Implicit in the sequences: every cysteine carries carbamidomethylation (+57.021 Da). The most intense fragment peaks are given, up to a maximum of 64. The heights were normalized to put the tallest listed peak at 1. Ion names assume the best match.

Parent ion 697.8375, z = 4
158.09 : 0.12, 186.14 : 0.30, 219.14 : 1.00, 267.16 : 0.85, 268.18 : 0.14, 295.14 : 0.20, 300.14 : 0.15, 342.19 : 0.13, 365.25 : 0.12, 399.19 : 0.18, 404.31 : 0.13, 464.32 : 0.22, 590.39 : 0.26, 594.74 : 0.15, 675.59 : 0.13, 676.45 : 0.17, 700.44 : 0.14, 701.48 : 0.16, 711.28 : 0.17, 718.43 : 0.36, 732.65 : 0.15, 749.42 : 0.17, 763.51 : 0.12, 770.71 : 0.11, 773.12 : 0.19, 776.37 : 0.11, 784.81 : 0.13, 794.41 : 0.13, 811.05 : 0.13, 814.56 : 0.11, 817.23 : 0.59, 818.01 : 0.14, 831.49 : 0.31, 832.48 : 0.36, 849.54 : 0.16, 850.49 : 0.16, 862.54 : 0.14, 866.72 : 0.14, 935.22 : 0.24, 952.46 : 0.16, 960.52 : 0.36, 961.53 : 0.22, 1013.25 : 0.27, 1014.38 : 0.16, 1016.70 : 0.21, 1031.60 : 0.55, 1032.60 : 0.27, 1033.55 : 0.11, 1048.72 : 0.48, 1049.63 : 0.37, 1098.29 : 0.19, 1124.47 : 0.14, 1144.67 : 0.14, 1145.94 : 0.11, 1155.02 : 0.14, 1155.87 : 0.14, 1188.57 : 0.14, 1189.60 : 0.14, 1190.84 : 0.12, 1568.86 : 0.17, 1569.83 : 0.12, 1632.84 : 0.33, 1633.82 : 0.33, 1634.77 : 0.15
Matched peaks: {"267.16": "a(2)", "817.23": "y(14)(2+)", "1031.60": "y(9)", "1048.72": "y(19)(2+)", "832.48": "y(23)(3+)", "960.52": "y(8)", "718.43": "y(6)", "1633.82": "y(14)+i", "1632.84": "y(14)", "831.49": "y(7)", "1013.25": "y(18)(2+)", "1032.60": "y(9)+i", "590.39": "y(5)", "935.22": "y(16)(2+)", "961.53": "y(8)+i", "295.14": "b(2)", "1098.29": "y(20)(2+)", "749.42": "b(14)(2+)", "711.28": "y(12)(2+)", "732.65": "y(20)(3+)", "700.44": "y(6)-H2O", "1144.67": "y(10)", "1155.02": "y(21)(2+)", "866.72": "y(15)(2+)", "794.41": "y(22)(3+)", "404.31": "y(3)", "770.71": "y(21)(3+)"}
Best hit: YMNANVAGVHVPDEM[+15.9949]IAELQADKEK - 99%
Mods: oxidation on M15; Calculated monoisotopic mass: 2787.3208 Da; Error: +0.0 ppm; Matched intensity: 54%; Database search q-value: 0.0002; Order not shown by the fragments: Y1-M2, G8-V9, P12-D13, A21-D22, K23-K25

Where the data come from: The protease used was trypsin. Acquisition details: instrument Orbitrap Fusion Lumos, fragmentation HCD. Fragment tolerance: 0.5 m/z.